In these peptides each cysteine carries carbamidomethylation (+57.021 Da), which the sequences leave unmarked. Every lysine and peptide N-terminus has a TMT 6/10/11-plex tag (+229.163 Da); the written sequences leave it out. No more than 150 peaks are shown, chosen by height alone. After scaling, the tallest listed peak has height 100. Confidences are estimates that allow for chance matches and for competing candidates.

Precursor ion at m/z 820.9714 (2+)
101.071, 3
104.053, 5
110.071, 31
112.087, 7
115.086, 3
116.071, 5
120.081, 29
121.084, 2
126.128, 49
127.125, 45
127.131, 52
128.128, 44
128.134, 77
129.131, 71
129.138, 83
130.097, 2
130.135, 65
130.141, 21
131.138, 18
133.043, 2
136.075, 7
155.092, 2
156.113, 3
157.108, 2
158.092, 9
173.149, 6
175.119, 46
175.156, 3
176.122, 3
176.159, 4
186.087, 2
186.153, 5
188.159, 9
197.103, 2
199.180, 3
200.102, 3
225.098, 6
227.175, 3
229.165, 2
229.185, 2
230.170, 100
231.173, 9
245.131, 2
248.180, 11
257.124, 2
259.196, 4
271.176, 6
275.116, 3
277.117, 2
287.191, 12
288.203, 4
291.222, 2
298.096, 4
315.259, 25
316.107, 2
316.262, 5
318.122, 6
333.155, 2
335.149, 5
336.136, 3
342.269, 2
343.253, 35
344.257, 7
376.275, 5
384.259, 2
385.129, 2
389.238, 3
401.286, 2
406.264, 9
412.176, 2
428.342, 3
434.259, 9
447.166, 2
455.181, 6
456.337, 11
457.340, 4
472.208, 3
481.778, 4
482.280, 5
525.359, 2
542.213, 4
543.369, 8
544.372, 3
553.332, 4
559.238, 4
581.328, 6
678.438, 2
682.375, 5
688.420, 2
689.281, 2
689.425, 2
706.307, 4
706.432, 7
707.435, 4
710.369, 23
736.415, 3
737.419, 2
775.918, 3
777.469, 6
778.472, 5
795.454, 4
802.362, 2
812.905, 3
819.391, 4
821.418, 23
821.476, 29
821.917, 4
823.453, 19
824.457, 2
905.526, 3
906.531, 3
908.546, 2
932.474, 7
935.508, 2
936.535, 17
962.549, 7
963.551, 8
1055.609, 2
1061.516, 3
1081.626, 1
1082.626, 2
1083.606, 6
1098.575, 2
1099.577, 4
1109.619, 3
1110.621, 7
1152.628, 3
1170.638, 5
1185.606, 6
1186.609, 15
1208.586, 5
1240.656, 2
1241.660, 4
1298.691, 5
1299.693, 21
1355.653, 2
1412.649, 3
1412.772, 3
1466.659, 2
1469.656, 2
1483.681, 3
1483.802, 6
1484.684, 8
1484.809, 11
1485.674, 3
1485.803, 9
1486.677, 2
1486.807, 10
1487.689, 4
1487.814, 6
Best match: IISYAQGFMLLR
Conf.: 99%
Modified residues: only the fixed ones; Elemental formula: C74[13C]4H126N17[15N]O18S; Explained intensity: 64%; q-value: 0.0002; Source protein: 6-phosphogluconate dehydrogenase, decarboxylating (Pgd, Q9DCD0); Location: 332-343; Neutral mass: 1639.928 Da; Order not shown by the fragments: none
Matched peaks: tag ion 230.170 | tag reporter 129.138 | tag reporter 128.134 | tag reporter 129.131 | tag reporter 130.135 | tag reporter 127.131 | tag reporter 126.128 | y1 175.119 | tag reporter 127.125 | tag reporter 128.128 | b1 343.253 | Imm-F 120.081 | a1 315.259 | tag reporter 130.141 | tag reporter 131.138 | b2 456.337 | tag ion M+1 231.173 | y1-NH3 158.092 | b7 M+1 963.551 | b3 543.369 | b7 962.549 | b1 M+1 344.257 | Imm-Y 136.075 | b4 706.432 | Imm-R-NH3 112.087 | y2-NH3 271.176 | b5 777.469 | y10 1185.606 | b5 M+1 778.472 | y11 1298.691 | Imm-M 104.053 | a1 M+1 316.262 | b2 M+1 457.340 | b4 M+1 707.435 | y2 288.203 | b3 M+1 544.372 | internal-GFM 336.136 | b6 M+1 906.531 | Imm-Q 101.071 | b6 905.526 | b8 1109.619 | y1 M+1 176.122 | a2 428.342 | y6 736.415 | y3 401.286 | y8 935.508 | Imm-F M+1 121.084 | y6 M+1 737.419 | a4 678.438 | y3-NH3 384.259 | b3-H2O 525.359 | y9 1098.575 | b4-H2O 688.420 | internal-QGF 333.155 | y1-H2O 157.108 | b4-H2O M+1 689.425 | b9 1240.656 | internal-AQG 257.124 | a8 1081.626
Likely co-fragmented peptide: GFFELLFSHCR, 2+, precursor 821.42. Ions: y2 335.149 | b2 434.259 | y3 472.208 | y4 559.238 | b3 581.328 | y5 706.307 | b4 710.369 | y6 819.391 | b5 823.453 | y7 932.474 | b6 936.535 | y8 1061.516 | b7 1083.606 | b8 1170.638 | y9 1208.586 | y10 1355.653

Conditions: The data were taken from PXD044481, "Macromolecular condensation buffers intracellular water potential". The biological source of the sample is Mus musculus. Sample conditions: material: primary lung fibroblasts; tmt channels: control, hypoosmotic, hyperosmotic, low temperature, high temperature (duplicates) mixed in one run. Proteins were proteolysed with trypsin. MS/MS on Q Exactive, fragmentation by HCD.